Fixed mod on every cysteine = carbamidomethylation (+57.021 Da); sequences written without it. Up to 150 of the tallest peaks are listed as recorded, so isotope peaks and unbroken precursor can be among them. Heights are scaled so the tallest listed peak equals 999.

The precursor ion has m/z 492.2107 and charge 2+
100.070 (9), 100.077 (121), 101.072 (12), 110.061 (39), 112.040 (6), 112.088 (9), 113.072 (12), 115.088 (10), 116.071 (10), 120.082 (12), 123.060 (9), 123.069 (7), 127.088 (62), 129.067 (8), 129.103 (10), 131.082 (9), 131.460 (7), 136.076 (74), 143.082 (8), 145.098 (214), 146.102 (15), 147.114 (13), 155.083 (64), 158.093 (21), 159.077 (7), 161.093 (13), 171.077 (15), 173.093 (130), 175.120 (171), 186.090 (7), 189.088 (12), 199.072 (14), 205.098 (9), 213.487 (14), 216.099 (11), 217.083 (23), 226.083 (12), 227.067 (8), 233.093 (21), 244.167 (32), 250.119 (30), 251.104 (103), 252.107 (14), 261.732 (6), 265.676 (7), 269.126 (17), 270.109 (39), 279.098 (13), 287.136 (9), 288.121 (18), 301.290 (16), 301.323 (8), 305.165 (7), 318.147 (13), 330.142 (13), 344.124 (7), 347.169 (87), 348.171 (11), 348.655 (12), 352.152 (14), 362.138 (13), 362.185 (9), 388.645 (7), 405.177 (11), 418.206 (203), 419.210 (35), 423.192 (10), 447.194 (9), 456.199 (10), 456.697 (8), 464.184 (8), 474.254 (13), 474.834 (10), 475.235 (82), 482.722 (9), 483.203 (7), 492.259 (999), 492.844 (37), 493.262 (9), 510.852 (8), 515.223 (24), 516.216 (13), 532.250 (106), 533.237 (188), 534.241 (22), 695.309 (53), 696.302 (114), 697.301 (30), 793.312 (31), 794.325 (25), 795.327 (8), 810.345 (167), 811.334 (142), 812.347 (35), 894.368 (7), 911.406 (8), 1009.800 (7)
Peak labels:
175.120  y1 +R
347.169  y3 +GD
418.206  y4 +A
533.237  y5 +N(deam)
696.302  y6 +Y
348.655  y6++
811.334  y7 +N(deam)
173.093  b2 +AT
288.121  b3 +N(deam)
158.093  y1-NH3
330.142  y3-NH3
515.223  y5-H2O
516.216  y5-NH3
793.312  y7-H2O
894.368  y8-H2O
155.083  b2-H2O
270.109  b3-H2O
145.098  a2
483.203  parent-H2O++
101.072  int. AG-CO
129.067  int. AG
189.088  int. TN(deam)-CO
199.072  int. TN(deam)-H2O
217.083  int. TN(deam)
251.104  int. N(deam)Y-CO
279.098  int. N(deam)Y
112.088  imm. R-NH3
136.076  imm. Y
146.102  a2 isotope
252.107  int. N(deam)Y-CO isotope
348.171  y3 isotope
419.210  y4 isotope
534.241  y5 isotope
697.301  y6 isotope
Candidate: ATN(deam)YN(deam)AGDR, probability 90% / ATNYN(deam)AGDR at M+1, probability 5%
The extra dalton could be deamidation or an isotope peak.
PTMs: deamidation on N3 and deamidation on N5; Monoisotopic mass: 982.3992 Da; Mass error: +7.8 ppm; Share of listed intensity explained: 45%; Backbone bonds with an ion: 6 of 8; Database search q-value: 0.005; Organism: Homo sapiens; Order not fixed by the main ion series: A1-T2, G7-D8

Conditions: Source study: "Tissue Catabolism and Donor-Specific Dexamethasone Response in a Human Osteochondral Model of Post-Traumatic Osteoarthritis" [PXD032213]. Taxonomy: Homo sapiens. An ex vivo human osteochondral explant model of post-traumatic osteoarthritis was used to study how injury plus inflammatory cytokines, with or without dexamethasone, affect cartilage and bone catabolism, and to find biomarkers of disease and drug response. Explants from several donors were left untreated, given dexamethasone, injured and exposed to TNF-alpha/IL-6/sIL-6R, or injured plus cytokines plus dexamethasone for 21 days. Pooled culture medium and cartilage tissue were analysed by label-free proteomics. Recorded for this sample: material: explant culture medium; clinical group: normal (Collins grade 0-1); treatment: mechanical injury + TNF-alpha/IL-6/sIL-6R; dose: 60% strain impact; 25 ng/mL TNF-alpha + 50 ng/mL IL-6 + 250 ng/mL sIL-6R; time: pooled medium days 3-21; medium: low-glucose phenol red-free DMEM. For digestion, trypsin was used. Spectra from Q Exactive HF-X, fragmentation method HCD.